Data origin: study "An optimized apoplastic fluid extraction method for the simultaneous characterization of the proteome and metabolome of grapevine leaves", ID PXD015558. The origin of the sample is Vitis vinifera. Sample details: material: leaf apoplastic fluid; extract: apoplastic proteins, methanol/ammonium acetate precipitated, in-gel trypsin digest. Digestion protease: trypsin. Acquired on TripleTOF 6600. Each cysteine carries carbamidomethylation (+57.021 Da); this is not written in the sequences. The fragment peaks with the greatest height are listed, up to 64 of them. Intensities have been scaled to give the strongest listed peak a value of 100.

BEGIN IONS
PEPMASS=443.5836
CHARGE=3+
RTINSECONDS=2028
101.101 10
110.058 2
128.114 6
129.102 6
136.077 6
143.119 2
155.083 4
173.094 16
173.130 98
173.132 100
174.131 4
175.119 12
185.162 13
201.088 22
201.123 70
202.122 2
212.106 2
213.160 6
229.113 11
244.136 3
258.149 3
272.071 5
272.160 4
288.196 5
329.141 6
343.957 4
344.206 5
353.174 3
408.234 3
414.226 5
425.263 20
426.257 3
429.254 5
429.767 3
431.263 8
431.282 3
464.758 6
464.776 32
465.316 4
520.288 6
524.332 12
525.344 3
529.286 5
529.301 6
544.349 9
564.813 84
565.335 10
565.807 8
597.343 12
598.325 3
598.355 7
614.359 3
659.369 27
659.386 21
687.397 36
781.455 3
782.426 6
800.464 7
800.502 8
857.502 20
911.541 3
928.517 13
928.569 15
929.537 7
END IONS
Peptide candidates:
- TVAEAGLYVHLR (firm, 99%)
Mods: none
Molecular formula: C60H97N17O17
Monoisotopic mass: 1327.7248 Da
Error: +3.1 ppm
Matched intensity: 58%
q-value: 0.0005
Observed mass: 1327.729 Da
Peak identities: 175.119 [y1], 288.196 [y2], 425.263 [y3], 524.332 [y4], 687.397 [y5], 344.206 [y5²⁺], 800.464 [y6], 857.502 [y7], 429.254 [y7²⁺], 928.517 [y8], 464.776 [y8²⁺], 529.286 [y9²⁺], 564.813 [y10²⁺], 614.359 [y11²⁺], 201.123 [b2], 272.160 [b3], 408.234 [y3-NH3], 520.288 [y9-H2O²⁺], 173.130 [a2], 173.094 [internal AE-CO], 201.088 [internal AE], 329.141 [internal AEAG], 136.077 [Imm-Y], 174.131 [a2 13C], 525.344 [y4 13C]